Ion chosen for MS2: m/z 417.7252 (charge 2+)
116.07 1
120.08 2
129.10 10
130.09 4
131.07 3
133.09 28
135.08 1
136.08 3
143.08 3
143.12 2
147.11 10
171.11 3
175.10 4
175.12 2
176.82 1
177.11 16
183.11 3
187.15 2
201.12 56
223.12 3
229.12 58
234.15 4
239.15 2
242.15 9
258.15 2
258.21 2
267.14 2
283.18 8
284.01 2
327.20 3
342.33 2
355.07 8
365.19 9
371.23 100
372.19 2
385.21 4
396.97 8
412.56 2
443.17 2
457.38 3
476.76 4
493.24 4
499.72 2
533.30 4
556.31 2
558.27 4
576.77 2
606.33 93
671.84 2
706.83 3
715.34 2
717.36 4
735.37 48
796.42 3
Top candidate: VELQMSK, 99%
Molecular formula: C35H63N9O12S
Calculated monoisotopic mass: 833.4317 Da
Precursor mass error: +5.0 ppm
Protein: Plexin domain-containing protein 2 (PLXDC2, Q6UX71)
Location: 307-313
Taxon: Homo sapiens
Neutral mass: 833.436 Da
Order taken from the database: none
Assigned peaks:
606.33,y5+
229.12,b2+
201.12,a2+
735.37,y6+
129.10,y1-H2O+
147.11,y1+
242.15,int. LQ
365.19,y3+
493.24,y4+
234.15,y2+
130.09,y1-NH3+
717.36,y6-H2O+

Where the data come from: The sample was prepared from Homo sapiens. Enzymatic digestion was performed using trypsin. Fragmentation = HCD.